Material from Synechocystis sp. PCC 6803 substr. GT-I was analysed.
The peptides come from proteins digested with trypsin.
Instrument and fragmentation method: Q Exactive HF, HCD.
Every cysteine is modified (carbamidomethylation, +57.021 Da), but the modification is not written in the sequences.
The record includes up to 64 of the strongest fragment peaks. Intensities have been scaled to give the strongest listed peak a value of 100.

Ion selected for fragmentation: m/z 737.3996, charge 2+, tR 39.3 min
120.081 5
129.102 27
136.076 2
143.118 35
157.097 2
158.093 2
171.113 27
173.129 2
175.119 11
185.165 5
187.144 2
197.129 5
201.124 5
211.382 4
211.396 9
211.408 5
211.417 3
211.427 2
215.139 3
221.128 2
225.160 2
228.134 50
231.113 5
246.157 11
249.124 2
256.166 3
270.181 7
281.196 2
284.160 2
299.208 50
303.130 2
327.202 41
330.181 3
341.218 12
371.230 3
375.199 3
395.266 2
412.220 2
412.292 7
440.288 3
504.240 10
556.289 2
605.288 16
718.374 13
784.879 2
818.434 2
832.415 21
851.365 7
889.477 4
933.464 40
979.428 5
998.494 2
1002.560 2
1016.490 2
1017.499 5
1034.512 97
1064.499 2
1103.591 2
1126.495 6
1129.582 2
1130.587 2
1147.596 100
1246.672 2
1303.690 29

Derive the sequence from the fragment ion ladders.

The neutral mass is 1472.785 Da for the 2+ precursor at m/z 737.3996.

From the C-terminus, the y series, with water plus one proton (19.018) as its origin:
y1 175.119: +156.101 = R
y2 246.157: +71.038 = A
y3 375.199: +129.042 = E
y4 504.240: +129.041 = E
y5 605.288: +101.048 = T
y6 718.374: +113.086 = L/I
y7 832.415: +114.041 = N
y8 933.464: +101.049 = T
y9 1034.512: +101.048 = T
y10 1147.596: +113.084 = L/I
y11 1246.672: +99.076 = V
y12 1303.690: +57.018 = G
What is left from the last y ion to MH+: 170.10 = a gap that fits A + V, or G + L/I (order open)

The b series goes from the N-terminus, and its starting value is a proton (1.007):
b2 171.113: +170.106 = a gap that fits A + V, or G + L/I (order open)
b3 228.134: +57.021 = G
b4 327.202: +99.068 = V
b5 440.288: +113.086 = L/I

These steps get as far as <gap 170.106>GVLTTNLTEEAR, leaving the gaps open. Mass does not tell L from I, so L stands for either.

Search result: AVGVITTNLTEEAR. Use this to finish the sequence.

AV weighs 170.106, for the gap of 170.106.
The peptide's calculated mass is 1472.783 Da.

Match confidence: firm
Explained peaks:
mz,ion
175.119,y1
246.157,y2
375.199,y3
504.240,y4
605.288,y5
718.374,y6
832.415,y7
933.464,y8
1034.512,y9
1147.596,y10
1246.672,y11
1303.690,y12
171.113,b2
228.134,b3
327.202,b4
440.288,b5
158.093,y1-NH3
1129.582,y10-H2O
143.118,a2
299.208,a4
412.292,a5
129.102,int VG-CO
157.097,int VG
187.144,int IT-CO
197.129,int IT-H2O
215.139,int IT
256.166,int VGV
371.230,int GVIT
Probably co-isolated: LGVALAQAESVDAAR (2+), giving b3 270.181, b4 341.218, y10 1017.499, y11 1130.587